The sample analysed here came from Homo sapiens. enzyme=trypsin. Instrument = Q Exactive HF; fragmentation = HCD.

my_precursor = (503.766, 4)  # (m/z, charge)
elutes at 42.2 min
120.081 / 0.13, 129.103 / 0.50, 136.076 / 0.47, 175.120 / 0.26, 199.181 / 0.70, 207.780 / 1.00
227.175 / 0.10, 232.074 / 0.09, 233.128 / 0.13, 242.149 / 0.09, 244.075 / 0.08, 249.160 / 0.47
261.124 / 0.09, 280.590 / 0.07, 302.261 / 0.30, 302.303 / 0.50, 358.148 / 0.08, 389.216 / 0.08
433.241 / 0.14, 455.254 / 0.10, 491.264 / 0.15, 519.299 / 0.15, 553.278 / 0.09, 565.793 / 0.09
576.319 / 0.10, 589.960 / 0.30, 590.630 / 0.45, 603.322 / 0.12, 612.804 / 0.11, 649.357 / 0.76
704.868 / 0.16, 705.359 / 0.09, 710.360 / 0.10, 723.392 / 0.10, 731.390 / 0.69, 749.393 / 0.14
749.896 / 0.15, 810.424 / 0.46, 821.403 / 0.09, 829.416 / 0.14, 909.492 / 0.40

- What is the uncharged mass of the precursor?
  It is 2011.035 Da, since (m/z − 1.00728) × 4 gives that value.

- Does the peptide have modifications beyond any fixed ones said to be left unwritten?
  Modified: yes (carbamidomethylation on C4 and carbamidomethylation on C13).

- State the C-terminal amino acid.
  Arginine, symbol R.

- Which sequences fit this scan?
  LLQC[+57.0215]AEPYKVSFC[+57.0215]LKR
Chance of being right: 99%

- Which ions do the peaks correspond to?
  175.120	y1
576.319	y4
723.392	y5
810.424	y6
909.492	y7
455.254	y7++
519.299	y8++
649.357	y10++
433.241	y10+++
749.393	y12++
829.416	y13++
553.278	y13+++
227.175	b2
704.868	y11-H2O++
705.359	y11-NH3++
710.360	b12-NH3++
199.181	a2
232.074	internal-C[+57.0215]A
233.128	internal-PY-CO
242.149	internal-LQ
261.124	internal-PY
389.216	internal-PYK
120.081	immonium F
136.076	immonium Y
749.896	y12++ 13C

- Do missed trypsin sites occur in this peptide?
  Missed cleavage count: 2; located after K9 and K15.

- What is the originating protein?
  Periaxin (PRX, Q9BXM0), residues 83 to 98.